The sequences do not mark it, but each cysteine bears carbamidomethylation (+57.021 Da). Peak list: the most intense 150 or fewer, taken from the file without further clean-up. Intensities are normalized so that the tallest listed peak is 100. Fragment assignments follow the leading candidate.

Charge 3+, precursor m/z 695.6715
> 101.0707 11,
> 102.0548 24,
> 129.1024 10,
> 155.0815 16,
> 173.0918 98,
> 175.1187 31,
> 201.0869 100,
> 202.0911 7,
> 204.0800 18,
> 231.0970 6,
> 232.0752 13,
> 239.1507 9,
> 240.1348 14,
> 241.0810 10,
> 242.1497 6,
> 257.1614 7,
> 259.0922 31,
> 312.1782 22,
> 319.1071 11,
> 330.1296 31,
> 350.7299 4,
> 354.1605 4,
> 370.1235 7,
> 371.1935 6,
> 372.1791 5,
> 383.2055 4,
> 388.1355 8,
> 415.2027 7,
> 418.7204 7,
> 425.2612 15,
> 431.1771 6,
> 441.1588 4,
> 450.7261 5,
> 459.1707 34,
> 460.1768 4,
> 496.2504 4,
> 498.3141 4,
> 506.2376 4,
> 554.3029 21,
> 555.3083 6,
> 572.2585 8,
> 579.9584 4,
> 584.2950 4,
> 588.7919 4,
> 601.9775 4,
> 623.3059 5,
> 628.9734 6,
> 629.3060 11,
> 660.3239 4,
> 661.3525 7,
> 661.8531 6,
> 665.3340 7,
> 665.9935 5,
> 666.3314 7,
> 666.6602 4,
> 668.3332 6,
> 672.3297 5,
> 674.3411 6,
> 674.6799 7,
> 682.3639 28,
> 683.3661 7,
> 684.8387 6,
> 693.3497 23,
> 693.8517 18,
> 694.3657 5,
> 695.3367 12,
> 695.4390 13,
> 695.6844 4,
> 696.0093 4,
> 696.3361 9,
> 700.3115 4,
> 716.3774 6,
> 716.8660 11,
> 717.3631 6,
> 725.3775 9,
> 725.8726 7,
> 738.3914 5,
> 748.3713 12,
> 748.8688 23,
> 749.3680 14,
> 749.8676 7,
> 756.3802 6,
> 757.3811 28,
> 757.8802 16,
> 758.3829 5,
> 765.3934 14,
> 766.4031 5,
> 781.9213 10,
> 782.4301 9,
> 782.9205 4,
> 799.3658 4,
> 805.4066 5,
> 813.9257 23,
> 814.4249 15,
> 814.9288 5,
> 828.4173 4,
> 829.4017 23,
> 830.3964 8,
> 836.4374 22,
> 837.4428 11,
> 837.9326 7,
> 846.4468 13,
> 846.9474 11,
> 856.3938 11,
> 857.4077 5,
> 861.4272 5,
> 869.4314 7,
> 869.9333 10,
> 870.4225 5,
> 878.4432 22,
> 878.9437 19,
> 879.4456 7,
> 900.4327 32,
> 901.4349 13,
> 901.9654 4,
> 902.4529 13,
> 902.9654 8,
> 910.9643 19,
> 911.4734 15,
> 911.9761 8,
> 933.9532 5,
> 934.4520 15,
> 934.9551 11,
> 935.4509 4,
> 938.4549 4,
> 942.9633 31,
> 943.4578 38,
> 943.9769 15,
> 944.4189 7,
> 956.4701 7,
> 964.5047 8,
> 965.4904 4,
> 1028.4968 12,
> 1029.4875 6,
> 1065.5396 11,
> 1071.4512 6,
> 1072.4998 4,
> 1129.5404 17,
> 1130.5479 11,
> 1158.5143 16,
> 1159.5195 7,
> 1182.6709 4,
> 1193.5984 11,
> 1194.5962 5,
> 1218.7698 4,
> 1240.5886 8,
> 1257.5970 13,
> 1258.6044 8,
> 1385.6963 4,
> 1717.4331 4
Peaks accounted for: 201.0869 = b2; 173.0918 = a2; 943.4578 = y15^2+ isotope; 459.1707 = b4; 900.4327 = y7; 175.1187 = y1; 259.0922 = internal-EE; 330.1296 = b3; 942.9633 = y15^2+; 682.3639 = y5; 757.3811 = y12^2+; 102.0548 = E immonium; 813.9257 = y13^2+; 748.8688 = y12-NH3^2+; 693.3497 = y11^2+; 829.4017 = y6; 878.4432 = y14^2+; 836.4374 = y7-CH4SO; 312.1782 = y2; 554.3029 = y4; 878.9437 = y14^2+ isotope; 910.9643 = y15-CH4SO^2+; 693.8517 = y11^2+ isotope; 1129.5404 = y9; 757.8802 = y12^2+ isotope; 911.4734 = y15-CH4SO^2+ isotope; 425.2612 = y3; 934.4520 = y15-NH3^2+; 814.4249 = y13^2+ isotope; 749.3680 = y12-NH3^2+ isotope; 1257.5970 = y10; 846.4468 = y14-CH4SO^2+; 901.4349 = y7 isotope; 748.3713 = y12-H2O^2+; 1028.4968 = y8; 1130.5479 = y9 isotope; 629.3060 = y10^2+; 837.4428 = y7-CH4SO isotope; 101.0707 = Q immonium; 1193.5984 = y10-CH4SO; 1065.5396 = y9-CH4SO; 846.9474 = y14-CH4SO^2+ isotope; 934.9551 = y15-NH3^2+ isotope; 781.9213 = y13-CH4SO^2+; 869.9333 = y14-NH3^2+; 241.0810 = internal-EE-H2O; 725.3775 = y12-CH4SO^2+; 782.4301 = y13-CH4SO^2+ isotope; 911.9761 = y15-CH4SO^2+ 2nd isotope; 1240.5886 = y10-NH3; 1258.6044 = y10 isotope; 388.1355 = internal-EEE; 572.2585 = b5; 725.8726 = y12-CH4SO^2+ isotope; 869.4314 = y14-H2O^2+; 202.0911 = b2 isotope; 683.3661 = y5 isotope; 956.4701 = b8; 674.6799 = precursor-CH4SO^3+ isotope; 370.1235 = internal-EEE-H2O; 415.2027 = y6^2+; 749.8676 = y12-NH3^2+ 2nd isotope; 665.3340 = y5-NH3; 257.1614 = internal-QK; 879.4456 = y14^2+ 2nd isotope; 418.7204 = y7-CH4SO^2+; 661.3525 = y11-CH4SO^2+; 684.8387 = y11-NH3^2+; 242.1497 = internal-IQ; 555.3083 = y4 isotope; 674.3411 = precursor-CH4SO^3+; 661.8531 = y11-CH4SO^2+ isotope; 431.1771 = a4; 231.0970 = internal-EE-CO; 371.1935 = internal-EIQ; 933.9532 = y15-H2O^2+; 805.4066 = y13-NH3^2+; 1194.5962 = y10-CH4SO isotope; 758.3829 = y12^2+ 2nd isotope; 372.1791 = internal-EEI; 814.9288 = y13^2+ 2nd isotope; 450.7261 = y7^2+; 700.3115 = b6; 460.1768 = b4 isotope; 1385.6963 = y11; 441.1588 = b4-H2O; 383.2055 = y6-CH4SO^2+; 938.4549 = b8-H2O; 828.4173 = b7; 935.4509 = y15-NH3^2+ 2nd isotope; 506.2376 = y8-NH3^2+
Best match: AEEEIQKQTQAM(ox)QELHR
ID confidence: confident
Other candidates: none
Intensity explained: 76%
Protein match: GTPase IMAP family member 4 (GIMAP4, Q9NUV9)
Organism: Homo sapiens
Probable co-eluting peptide: CASQSGMTAYGTR (2+), giving 232.0752 = b2; 319.1071 = b3; 496.2504 = y4; 668.3332 = y6; 856.3938 = y8; 1158.5143 = y11

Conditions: Organism: Homo sapiens. Digested with trypsin. Fragmented by HCD.